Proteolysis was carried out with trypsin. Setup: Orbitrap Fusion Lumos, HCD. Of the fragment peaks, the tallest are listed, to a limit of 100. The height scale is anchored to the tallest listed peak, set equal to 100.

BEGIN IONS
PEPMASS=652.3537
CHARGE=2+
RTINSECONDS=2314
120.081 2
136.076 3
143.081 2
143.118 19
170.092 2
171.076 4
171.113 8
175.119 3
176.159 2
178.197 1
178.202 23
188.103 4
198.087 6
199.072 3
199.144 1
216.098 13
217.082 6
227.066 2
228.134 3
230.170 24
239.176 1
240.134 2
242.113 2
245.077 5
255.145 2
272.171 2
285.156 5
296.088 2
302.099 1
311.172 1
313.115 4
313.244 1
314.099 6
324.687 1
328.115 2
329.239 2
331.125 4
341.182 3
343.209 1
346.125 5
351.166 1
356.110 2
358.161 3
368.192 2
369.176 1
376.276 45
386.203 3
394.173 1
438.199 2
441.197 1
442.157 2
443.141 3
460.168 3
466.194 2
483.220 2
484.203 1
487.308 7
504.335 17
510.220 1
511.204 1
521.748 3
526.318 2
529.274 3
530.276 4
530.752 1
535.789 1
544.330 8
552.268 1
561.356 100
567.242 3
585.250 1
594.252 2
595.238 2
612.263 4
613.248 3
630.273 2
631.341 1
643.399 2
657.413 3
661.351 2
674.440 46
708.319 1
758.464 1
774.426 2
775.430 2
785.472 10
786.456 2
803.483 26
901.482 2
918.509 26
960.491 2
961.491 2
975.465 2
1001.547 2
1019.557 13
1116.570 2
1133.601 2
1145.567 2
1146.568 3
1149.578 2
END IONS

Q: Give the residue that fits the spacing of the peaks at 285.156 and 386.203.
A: Here the gap is 101.047, a match for threonine (T) with its residue mass of 101.048.

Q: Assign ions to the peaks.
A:
  143.118 a2
  171.113 b2
  188.103 internal NT-CO
  198.087 internal NT-H2O
  199.072 internal TD-H2O
  216.098 internal NT
  217.082 internal TD
  227.066 internal DE-H2O
  228.134 internal LN
  230.170 intact tag
  245.077 internal DE
  285.156 b3
  313.115 internal NTD-H2O
  328.115 internal TDE-H2O
  331.125 internal NTD
  346.125 internal TDE
  358.161 internal DEL
  368.192 b4-H2O
  369.176 b4-NH3
  376.276 y1
  386.203 b4
  460.168 internal NTDE
  483.220 b5-H2O
  484.203 b5-NH3
  487.308 y2-NH3
  504.335 y2
  544.330 y3-NH3
  561.356 y3
  612.263 b6-H2O
  613.248 b6-NH3
  630.273 b6
  657.413 y4-NH3
  674.440 y4
  785.472 y5-H2O
  786.456 y5-NH3
  803.483 y5
  901.482 y6-NH3
  918.509 y6
  1001.547 y7-H2O
  1019.557 y7
  1116.570 y8-NH3
  1133.601 y8

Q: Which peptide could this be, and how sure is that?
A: GLNTDELGQK[+229.1629] [firm, 99%]